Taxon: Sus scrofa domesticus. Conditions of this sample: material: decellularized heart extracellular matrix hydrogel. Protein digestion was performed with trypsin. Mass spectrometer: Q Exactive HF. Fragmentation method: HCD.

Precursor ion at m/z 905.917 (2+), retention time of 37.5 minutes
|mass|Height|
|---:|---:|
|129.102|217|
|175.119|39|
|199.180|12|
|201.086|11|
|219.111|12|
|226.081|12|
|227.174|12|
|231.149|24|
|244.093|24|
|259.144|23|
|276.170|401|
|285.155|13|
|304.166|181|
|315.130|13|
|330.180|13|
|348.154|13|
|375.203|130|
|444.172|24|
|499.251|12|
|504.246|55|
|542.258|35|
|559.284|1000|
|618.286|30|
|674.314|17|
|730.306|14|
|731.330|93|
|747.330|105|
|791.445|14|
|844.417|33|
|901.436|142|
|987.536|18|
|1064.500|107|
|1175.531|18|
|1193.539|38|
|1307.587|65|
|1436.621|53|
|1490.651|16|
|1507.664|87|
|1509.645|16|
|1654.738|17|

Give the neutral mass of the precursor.
1809.819 Da, i.e. (m/z − 1.00728) × 2.

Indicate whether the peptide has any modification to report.
Yes, list carbamidomethylation on the N-terminus.

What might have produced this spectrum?
#1 (+57.02)-VFAENEYGIGDPGETR (85%)

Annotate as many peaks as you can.
  129.102 a1+
  175.119 y1+
  201.086 int AE
  219.111 int FA
  226.081 int EN-H2O
  244.093 int EN
  276.170 y2+
  304.166 b2+
  315.130 int AEN
  348.154 int FAE
  375.203 b3+
  444.172 int AENE
  504.246 b4+
  542.258 y5-NH3+
  559.284 y5+
  618.286 b5+
  674.314 y6+
  730.306 b6-NH3+
  731.330 y7+
  747.330 b6+
  844.417 y8+
  901.436 y9+
  1064.500 y10+
  1175.531 y11-H2O+
  1193.539 y11+
  1307.587 y12+
  1436.621 y13+
  1490.651 y14-NH3+
  1507.664 y14+
  1654.738 y15+

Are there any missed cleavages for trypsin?
None were missed.

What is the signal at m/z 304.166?
m/z 304.166 is assigned as b2+, that is, the first 2 residues (VF), charge 1+.

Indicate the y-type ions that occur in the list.
y1, y2, y5, y6, y7, y8, y9, y10, y11, y12, y13, y14 and y15.